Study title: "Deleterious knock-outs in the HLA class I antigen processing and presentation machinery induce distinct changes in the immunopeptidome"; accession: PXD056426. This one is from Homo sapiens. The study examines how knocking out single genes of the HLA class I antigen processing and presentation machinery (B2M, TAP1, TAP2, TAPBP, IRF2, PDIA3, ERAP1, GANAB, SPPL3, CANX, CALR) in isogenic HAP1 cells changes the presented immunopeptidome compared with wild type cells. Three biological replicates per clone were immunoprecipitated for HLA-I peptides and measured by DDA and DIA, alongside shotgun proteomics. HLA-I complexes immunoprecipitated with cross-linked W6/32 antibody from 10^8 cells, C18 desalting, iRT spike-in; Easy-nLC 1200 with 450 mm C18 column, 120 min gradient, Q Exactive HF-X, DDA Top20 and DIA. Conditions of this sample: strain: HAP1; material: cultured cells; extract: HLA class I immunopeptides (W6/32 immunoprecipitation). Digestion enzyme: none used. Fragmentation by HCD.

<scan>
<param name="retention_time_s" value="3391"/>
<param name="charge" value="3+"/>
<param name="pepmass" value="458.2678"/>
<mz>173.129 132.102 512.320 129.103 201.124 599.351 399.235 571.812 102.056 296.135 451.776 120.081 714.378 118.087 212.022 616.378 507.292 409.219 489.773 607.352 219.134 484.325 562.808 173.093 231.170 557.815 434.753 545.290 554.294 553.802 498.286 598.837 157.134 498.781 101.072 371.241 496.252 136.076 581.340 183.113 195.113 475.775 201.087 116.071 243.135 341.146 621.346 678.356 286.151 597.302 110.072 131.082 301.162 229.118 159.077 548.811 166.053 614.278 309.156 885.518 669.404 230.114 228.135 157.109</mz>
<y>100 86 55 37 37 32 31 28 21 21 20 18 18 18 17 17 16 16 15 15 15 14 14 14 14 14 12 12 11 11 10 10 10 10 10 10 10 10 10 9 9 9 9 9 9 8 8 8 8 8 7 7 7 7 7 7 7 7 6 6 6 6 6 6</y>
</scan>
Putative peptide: REIISKGTQEVL
ID confidence: confident
Other candidates: n/a
PTMs: none
Chemical formula: C59H105N17O20
Mass error: +6.8 ppm
Protein match: Leucine-rich repeat-containing protein 40 (LRRC40, Q9H9A6)
Position in protein: 351-362
Taxon: Homo sapiens
Order taken from the database: R1-E2, K6-T8
Peak annotations: 132.102: y1 +L; 231.170: y2 +V; 286.151: b2 +RE; 399.235: b3 +I; 512.320: b4 +I; 599.351: b5 +S; 885.518: b8 +KGT; 507.292: b9^2+ +Q; 571.812: b10^2+ +E; 621.346: b11^2+ +V; 581.340: b5-18; 434.753: b8-17^2+; 498.286: b9-18^2+; 498.781: b9-17^2+; 562.808: b10-18^2+; 371.241: a3; 484.325: a4; 101.072: immonium Q; 102.056: immonium E